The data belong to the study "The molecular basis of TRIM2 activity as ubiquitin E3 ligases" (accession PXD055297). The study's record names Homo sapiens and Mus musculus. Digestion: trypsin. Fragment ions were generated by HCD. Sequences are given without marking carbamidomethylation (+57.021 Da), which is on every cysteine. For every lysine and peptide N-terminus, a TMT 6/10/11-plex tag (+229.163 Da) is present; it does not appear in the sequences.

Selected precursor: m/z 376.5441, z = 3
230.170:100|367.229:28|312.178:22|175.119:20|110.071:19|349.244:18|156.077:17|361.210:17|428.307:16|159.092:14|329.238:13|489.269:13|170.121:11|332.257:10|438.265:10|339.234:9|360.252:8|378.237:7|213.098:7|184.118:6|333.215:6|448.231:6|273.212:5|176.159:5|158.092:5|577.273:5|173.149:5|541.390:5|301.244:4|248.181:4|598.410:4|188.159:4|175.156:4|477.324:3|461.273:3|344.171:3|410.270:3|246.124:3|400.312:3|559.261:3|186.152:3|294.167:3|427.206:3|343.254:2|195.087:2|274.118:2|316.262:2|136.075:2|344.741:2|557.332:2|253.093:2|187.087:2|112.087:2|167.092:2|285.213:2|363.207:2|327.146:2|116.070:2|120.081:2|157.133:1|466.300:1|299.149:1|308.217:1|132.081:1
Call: MQLVDHR
ID confidence: likely
Other contenders: HALESWR [unlikely]
The fragments do not clearly separate these candidates.
Fragment annotation (best match):
110.07	imm(H)
112.09	imm(R-NH3)
158.09	y(1)-NH3
175.12	y(1)
230.17	tag ion
294.17	y(2)-H2O
312.18	y(2)
333.22	a(1)
361.21	b(1)
427.21	y(3)
461.27	a(2)
489.27	b(2)